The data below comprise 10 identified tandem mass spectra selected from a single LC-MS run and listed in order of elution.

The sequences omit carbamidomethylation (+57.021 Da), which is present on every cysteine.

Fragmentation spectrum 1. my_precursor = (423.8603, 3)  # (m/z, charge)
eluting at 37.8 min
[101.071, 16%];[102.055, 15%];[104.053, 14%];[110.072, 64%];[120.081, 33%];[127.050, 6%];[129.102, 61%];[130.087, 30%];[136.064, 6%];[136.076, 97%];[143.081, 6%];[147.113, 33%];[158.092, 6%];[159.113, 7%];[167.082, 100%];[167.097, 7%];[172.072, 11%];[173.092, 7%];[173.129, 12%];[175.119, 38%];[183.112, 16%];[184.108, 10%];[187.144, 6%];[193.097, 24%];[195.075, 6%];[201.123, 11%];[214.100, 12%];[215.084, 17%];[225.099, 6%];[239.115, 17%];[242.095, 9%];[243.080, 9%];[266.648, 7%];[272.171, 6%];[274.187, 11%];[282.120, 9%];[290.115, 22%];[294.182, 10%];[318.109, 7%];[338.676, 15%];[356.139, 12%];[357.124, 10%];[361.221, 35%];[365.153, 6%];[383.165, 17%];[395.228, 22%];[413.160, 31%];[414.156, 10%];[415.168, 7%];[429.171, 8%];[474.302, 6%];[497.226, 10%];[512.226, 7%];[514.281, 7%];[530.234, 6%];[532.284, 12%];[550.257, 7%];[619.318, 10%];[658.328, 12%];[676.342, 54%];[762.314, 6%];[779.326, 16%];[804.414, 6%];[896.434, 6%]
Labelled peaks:
* 147.113 = y1 +K
* 294.182 = y2 +F
* 395.228 = y3 +T
* 532.284 = y4 +H
* 266.648 = y4²⁺
* 619.318 = y5 +S
* 676.342 = y6 +G
* 338.676 = y6²⁺
* 896.434 = y8 +GY
* 129.102 = y1-H2O
* 130.087 = y1-NH3
* 514.281 = y4-H2O
* 658.328 = y6-H2O
* 497.226 = y9-NH3²⁺
* 242.095 = b2-H2O
* 243.080 = b2-NH3
* 356.139 = b3-H2O
* 357.124 = b3-NH3
* 413.160 = b4-H2O
* 429.171 = b8-H2O²⁺
* 101.071 = a1
* 172.072 = int NG
* 225.099 = int SH
* 239.115 = int HT
* 282.120 = int GSH
* 383.165 = int GSHT
* 104.053 = imm M
* 110.072 = imm H
* 120.081 = imm F
* 136.076 = imm Y
Candidate sequences:
  QMNGYGSHTFK - 99%
PTMs: none
Matched intensity: 58%

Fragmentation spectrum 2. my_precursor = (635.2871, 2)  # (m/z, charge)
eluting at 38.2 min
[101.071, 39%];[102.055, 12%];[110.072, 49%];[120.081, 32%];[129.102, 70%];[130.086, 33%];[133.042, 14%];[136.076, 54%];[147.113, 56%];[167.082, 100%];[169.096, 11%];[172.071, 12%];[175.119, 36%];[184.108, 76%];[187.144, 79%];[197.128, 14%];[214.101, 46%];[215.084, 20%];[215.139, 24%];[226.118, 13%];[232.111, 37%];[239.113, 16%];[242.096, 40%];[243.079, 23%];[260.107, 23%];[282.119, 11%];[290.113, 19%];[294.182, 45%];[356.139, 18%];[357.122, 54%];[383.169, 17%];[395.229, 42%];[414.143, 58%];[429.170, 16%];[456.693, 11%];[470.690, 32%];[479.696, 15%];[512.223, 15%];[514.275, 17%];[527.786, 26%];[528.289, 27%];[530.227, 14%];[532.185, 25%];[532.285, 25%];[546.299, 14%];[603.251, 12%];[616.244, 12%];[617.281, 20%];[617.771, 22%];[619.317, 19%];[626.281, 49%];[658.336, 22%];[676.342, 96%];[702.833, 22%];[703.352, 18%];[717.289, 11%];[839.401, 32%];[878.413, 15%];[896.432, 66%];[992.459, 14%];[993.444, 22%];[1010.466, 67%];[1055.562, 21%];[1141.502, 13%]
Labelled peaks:
* 147.113 = y1 +K
* 294.182 = y2 +F
* 395.229 = y3 +T
* 532.285 = y4 +H
* 619.317 = y5 +S
* 676.342 = y6 +G
* 839.401 = y7 +Y
* 896.432 = y8 +G
* 1010.466 = y9 +N
* 1141.502 = y10 +M
* 260.107 = b2 +QM
* 129.102 = y1-H2O
* 130.086 = y1-NH3
* 514.275 = y4-H2O
* 658.336 = y6-H2O
* 878.413 = y8-H2O
* 992.459 = y9-H2O
* 993.444 = y9-NH3
* 242.096 = b2-H2O
* 243.079 = b2-NH3
* 356.139 = b3-H2O
* 357.122 = b3-NH3
* 414.143 = b4-NH3
* 429.170 = b8-H2O²⁺
* 479.696 = b9-H2O²⁺
* 101.071 = a1
* 232.111 = a2
* 626.281 = p-H2O²⁺
* 172.071 = int NG
* 239.113 = int HT
* 282.119 = int GSH
* 383.169 = int GSHT
* 110.072 = imm H
* 120.081 = imm F
* 136.076 = imm Y
Candidate sequences:
  QMNGYGSHTFK - 99%
PTMs: none
Matched intensity: 61%

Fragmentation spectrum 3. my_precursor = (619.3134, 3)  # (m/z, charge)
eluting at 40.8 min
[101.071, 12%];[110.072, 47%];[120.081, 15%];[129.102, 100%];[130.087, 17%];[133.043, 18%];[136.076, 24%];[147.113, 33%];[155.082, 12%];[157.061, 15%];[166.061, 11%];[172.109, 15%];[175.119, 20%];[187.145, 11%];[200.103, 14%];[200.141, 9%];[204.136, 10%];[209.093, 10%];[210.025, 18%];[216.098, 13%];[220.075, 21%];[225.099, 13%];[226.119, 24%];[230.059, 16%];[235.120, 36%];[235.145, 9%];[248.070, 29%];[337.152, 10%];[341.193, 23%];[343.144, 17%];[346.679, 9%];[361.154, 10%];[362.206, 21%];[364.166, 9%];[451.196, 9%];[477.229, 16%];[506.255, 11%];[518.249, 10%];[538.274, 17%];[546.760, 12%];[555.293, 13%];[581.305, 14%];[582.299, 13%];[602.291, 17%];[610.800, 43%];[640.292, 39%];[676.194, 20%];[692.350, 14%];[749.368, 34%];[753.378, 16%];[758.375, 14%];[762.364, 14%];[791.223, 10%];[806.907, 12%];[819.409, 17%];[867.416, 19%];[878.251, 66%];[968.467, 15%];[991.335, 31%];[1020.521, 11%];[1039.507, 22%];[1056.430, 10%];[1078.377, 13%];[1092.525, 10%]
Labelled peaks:
* 147.113 = y1 +K
* 204.136 = y2 +G
* 341.193 = y3 +H
* 555.293 = y5 +VD
* 692.350 = y6 +H
* 346.679 = y6²⁺
* 749.368 = y7 +G
* 1020.521 = y10 +GTI
* 806.907 = y15²⁺
* 538.274 = y15³⁺
* 758.375 = b14²⁺
* 129.102 = y1-H2O
* 130.087 = y1-NH3
* 226.119 = b2-H2O
* 110.072 = imm H
Candidate sequences:
  DKPHMNIGTIGHVDHGK - 99%
PTMs: none
Matched intensity: 31%

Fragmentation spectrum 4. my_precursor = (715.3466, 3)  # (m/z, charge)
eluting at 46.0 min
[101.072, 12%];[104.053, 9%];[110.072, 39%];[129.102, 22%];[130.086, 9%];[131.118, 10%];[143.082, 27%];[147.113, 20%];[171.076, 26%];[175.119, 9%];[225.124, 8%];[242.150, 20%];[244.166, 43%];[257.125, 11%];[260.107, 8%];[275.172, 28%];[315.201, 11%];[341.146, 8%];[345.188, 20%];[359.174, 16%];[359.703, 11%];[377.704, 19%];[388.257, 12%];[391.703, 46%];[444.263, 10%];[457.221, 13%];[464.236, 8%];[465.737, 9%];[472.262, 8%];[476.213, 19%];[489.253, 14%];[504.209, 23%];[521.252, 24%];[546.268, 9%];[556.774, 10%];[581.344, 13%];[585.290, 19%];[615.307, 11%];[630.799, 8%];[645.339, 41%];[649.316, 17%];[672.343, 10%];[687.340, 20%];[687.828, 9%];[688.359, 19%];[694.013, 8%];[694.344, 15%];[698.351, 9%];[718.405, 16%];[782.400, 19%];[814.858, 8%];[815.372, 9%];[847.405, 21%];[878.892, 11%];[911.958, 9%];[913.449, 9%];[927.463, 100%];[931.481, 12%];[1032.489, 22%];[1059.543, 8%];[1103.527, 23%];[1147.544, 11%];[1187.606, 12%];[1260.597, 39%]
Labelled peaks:
* 147.113 = y1 +K
* 275.172 = y3 +GA
* 388.257 = y4 +I
* 847.405 = y8
* 1032.489 = y10 +GQ
* 1103.527 = y11 +A
* 546.268 = b4
* 645.339 = b5 +V
* 782.400 = b6 +H
* 391.703 = b6²⁺
* 913.449 = b7 +M
* 457.221 = b7²⁺
* 521.252 = b8²⁺ +Q
* 556.774 = b9²⁺ +A
* 585.290 = b10²⁺ +G
* 649.316 = b11²⁺ +Q
* 814.858 = b14²⁺ +CGN
* 878.892 = b15²⁺ +Q
* 129.102 = y1-H2O
* 130.086 = y1-NH3
* 581.344 = b5-CH4SO
* 718.405 = b6-CH4SO
* 694.013 = p-CH4SO³⁺
* 242.150 = int IGA
* 257.125 = int QAG
* 101.072 = imm Q
* 104.053 = imm M
* 110.072 = imm H
* 694.344 = p-CH4SO³⁺ isotope
Candidate sequences:
  M(ox)REIVHMQAGQCGNQIGAK - 99%
PTMs: oxidation on M1
Matched intensity: 47%

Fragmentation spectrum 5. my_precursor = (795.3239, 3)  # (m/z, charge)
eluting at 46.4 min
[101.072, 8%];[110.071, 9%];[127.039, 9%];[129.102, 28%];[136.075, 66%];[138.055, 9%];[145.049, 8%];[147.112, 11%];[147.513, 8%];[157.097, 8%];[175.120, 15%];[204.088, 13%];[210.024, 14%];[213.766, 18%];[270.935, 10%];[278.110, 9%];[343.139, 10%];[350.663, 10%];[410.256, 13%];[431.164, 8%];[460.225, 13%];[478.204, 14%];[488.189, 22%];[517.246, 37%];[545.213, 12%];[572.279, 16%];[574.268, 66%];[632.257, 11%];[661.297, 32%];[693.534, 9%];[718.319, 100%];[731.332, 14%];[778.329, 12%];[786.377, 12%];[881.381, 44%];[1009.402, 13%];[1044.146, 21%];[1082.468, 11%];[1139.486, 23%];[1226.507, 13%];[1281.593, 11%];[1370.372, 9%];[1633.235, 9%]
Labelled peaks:
* 175.120 = y1 +R
* 460.225 = y6
* 517.246 = y7 +G
* 574.268 = y8 +G
* 661.297 = y9 +S
* 718.319 = y10 +G
* 881.381 = y11 +Y
* 1082.468 = y14 +GGS
* 1139.486 = y15 +G
* 1226.507 = y16 +S
* 343.139 = b6
* 350.663 = y10-H2O²⁺
* 488.189 = b7-H2O
* 545.213 = b8-H2O
* 278.110 = int GGY
* 136.075 = imm Y
Candidate sequences:
  GGGGGGYGSGGSSYGSGGGSYGSGGGGGGGR - 90%
PTMs: none
Matched intensity: 60%

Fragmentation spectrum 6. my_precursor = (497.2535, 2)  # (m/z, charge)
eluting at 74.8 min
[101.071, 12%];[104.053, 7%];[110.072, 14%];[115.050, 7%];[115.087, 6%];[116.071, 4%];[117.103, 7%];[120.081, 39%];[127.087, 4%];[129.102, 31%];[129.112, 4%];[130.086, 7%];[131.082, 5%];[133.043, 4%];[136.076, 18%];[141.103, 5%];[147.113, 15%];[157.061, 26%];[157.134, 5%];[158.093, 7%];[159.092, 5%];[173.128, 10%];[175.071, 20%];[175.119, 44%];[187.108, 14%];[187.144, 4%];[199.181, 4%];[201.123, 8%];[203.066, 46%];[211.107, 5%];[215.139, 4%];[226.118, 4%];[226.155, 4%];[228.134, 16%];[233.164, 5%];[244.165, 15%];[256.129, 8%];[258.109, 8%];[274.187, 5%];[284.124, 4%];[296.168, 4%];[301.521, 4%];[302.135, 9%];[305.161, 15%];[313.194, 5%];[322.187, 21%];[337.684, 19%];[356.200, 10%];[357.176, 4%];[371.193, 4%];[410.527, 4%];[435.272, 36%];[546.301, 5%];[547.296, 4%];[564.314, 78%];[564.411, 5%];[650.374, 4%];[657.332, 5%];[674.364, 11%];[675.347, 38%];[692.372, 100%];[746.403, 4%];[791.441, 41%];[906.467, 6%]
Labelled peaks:
* 175.119 = y1 +R
* 322.187 = y2 +F
* 435.272 = y3 +I
* 564.314 = y4 +E
* 692.372 = y5 +Q
* 791.441 = y6 +V
* 906.467 = y7 +D
* 203.066 = b2 +SD
* 302.135 = b3 +V
* 158.093 = y1-NH3
* 305.161 = y2-NH3
* 546.301 = y4-H2O
* 674.364 = y5-H2O
* 675.347 = y5-NH3
* 337.684 = y5-H2O²⁺
* 284.124 = b3-H2O
* 175.071 = a2
* 228.134 = int VQ
* 258.109 = int QE
* 357.176 = int VQE
* 371.193 = int QEI
* 101.071 = imm Q
* 120.081 = imm F
* 129.112 = imm R
Candidate sequences:
  SDVQEIFR - 98%
PTMs: none
Matched intensity: 65%

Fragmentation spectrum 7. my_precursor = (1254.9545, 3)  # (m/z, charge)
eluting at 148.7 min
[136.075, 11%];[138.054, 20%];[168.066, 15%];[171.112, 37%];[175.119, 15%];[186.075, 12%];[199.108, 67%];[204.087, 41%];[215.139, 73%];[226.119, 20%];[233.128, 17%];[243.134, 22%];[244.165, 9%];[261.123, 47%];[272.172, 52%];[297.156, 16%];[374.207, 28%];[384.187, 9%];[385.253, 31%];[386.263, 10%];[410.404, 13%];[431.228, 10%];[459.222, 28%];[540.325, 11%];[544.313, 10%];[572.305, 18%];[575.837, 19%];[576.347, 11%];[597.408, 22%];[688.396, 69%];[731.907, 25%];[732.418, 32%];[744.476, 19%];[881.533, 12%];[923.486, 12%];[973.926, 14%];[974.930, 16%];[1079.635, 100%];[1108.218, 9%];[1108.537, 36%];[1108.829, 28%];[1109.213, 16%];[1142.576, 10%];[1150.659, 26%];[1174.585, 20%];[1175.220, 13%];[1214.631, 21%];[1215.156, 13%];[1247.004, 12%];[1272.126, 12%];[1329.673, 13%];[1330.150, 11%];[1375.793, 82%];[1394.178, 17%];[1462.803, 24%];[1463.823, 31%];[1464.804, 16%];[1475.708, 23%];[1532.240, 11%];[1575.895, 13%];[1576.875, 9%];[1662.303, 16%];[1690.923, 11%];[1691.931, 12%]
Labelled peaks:
* 175.119 = y1 +R
* 272.172 = y2 +P
* 385.253 = y3 +I
* 597.408 = y5 +LV
* 744.476 = y6 +F
* 881.533 = y7 +H
* 1079.635 = y9 +PT
* 540.325 = y9²⁺
* 1150.659 = y10 +A
* 575.837 = y10²⁺
* 1375.793 = y12 +PQ
* 688.396 = y12²⁺
* 1462.803 = y13 +S
* 731.907 = y13²⁺
* 1575.895 = y14 +I
* 1690.923 = y15 +D
* 243.134 = b2 +EI
* 215.139 = a2
* 171.112 = int VA
* 199.108 = int PT
* 226.119 = int PQ
* 233.128 = int PY-CO
* 261.123 = int PY
* 297.156 = int PQA
* 374.207 = int PYI
* 384.187 = int SPQA
* 459.222 = int PTPY
* 572.305 = int PTPYI
* 136.075 = imm Y
* 1691.931 = y15 isotope
Candidate sequences:
  EIPTPYIYEDDKCVAFMDISPQAPTHFLVIPR - 90%
PTMs: only the fixed ones
Matched intensity: 63%

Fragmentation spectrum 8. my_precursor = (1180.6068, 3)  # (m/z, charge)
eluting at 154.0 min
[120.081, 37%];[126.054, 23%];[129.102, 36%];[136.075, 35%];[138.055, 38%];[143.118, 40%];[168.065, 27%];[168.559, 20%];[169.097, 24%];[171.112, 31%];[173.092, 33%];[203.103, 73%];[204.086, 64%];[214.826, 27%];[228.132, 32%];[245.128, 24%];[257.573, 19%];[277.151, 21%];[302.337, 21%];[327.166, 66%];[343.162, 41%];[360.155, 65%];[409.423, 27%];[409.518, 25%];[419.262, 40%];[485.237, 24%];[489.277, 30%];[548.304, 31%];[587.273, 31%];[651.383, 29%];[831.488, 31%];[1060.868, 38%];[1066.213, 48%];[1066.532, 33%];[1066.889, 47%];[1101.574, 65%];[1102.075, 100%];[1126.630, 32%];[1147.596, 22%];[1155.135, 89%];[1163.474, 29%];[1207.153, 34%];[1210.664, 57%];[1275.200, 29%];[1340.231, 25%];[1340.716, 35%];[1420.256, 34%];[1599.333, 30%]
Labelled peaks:
* 419.262 = y4
* 548.304 = y5 +E
* 831.488 = y8 +GLI
* 1126.630 = y20²⁺
* 1155.135 = y21²⁺ +G
* 1599.333 = y29²⁺
* 171.112 = b2 +AV
* 228.132 = b3 +G
* 343.162 = b4 +D
* 587.273 = b6 +PF
* 129.102 = y1-H2O
* 1210.664 = y22-NH3²⁺
* 143.118 = a2
* 360.155 = int DPF
* 485.237 = int EQLN
* 120.081 = imm F
Candidate sequences:
  AVGDPFDSSVQQGPQIDEEQLNKILGLIESGKK - 90%
PTMs: none
Matched intensity: 36%

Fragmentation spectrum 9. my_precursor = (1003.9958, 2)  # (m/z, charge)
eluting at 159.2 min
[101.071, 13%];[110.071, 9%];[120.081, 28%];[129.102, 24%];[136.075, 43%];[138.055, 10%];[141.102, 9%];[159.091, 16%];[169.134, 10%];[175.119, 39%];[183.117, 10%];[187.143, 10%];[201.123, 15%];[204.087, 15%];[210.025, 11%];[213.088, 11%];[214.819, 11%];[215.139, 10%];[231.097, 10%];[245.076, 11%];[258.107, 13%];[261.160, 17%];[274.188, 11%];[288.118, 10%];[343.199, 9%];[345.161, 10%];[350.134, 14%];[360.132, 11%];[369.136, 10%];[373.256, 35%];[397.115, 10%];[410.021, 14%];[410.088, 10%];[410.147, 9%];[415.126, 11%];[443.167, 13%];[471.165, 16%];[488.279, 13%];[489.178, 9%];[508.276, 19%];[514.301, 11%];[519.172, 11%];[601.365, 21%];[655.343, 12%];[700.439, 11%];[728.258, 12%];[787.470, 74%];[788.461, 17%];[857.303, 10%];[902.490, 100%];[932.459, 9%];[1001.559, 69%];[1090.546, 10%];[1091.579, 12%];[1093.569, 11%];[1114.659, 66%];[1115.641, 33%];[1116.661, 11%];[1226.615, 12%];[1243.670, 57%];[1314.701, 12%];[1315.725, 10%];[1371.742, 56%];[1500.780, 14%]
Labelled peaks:
* 175.119 = y1 +R
* 274.188 = y2 +V
* 373.256 = y3 +V
* 488.279 = y4 +D
* 601.365 = y5 +L
* 700.439 = y6 +V
* 787.470 = y7 +S
* 902.490 = y8 +D
* 258.107 = int EGA
* 288.118 = int TEG
* 350.134 = int FDS
* 110.071 = imm H
* 120.081 = imm F
* 136.075 = imm Y
Candidate sequences:
  GHYTEGAELFDSVLDVVR - 90%
PTMs: none
Matched intensity: 34%

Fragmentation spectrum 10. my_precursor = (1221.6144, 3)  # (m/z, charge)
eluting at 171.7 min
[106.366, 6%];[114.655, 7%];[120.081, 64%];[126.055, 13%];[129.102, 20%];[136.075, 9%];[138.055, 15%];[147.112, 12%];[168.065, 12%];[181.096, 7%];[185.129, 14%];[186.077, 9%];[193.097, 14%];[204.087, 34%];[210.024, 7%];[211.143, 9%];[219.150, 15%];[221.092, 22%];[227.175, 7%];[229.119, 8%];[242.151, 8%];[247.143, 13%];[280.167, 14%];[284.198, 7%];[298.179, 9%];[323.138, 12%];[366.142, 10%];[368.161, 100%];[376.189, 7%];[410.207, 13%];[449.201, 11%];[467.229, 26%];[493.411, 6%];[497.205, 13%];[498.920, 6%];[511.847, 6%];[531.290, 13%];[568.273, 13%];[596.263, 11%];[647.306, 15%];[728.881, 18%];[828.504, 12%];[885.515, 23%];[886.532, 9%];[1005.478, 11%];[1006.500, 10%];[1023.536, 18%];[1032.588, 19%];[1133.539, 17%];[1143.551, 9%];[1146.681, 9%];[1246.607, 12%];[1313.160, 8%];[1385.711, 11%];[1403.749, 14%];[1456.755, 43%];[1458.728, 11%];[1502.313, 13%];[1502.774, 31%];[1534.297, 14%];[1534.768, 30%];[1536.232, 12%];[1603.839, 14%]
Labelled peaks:
* 147.112 = y1 +K
* 828.504 = y7
* 885.515 = y8 +G
* 1032.588 = y9 +F
* 1403.749 = y12 +EEI
* 1385.711 = y24²⁺
* 1534.297 = y27²⁺ +PTV
* 221.092 = b2 +GY
* 368.161 = b3 +F
* 467.229 = b4 +V
* 596.263 = b5 +E
* 129.102 = y1-H2O
* 193.097 = a2
* 568.273 = a5
* 376.189 = int FVE
* 410.207 = int YFV
* 449.201 = int VFSD
* 647.306 = int PTVFSD
* 120.081 = imm F
* 136.075 = imm Y
Candidate sequences:
  GYFVEPTVFSDVKDDM(ox)TIAKEEIFGPVMQIIK - 90%
PTMs: oxidation on M16
Matched intensity: 44%

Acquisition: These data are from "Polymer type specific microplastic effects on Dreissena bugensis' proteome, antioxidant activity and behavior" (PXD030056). The analysed material came from Dreissena rostriformis bugensis. Sample details: material: digestive gland. Enzymatic digestion was performed using trypsin. The instrument was Q Exactive HF-X.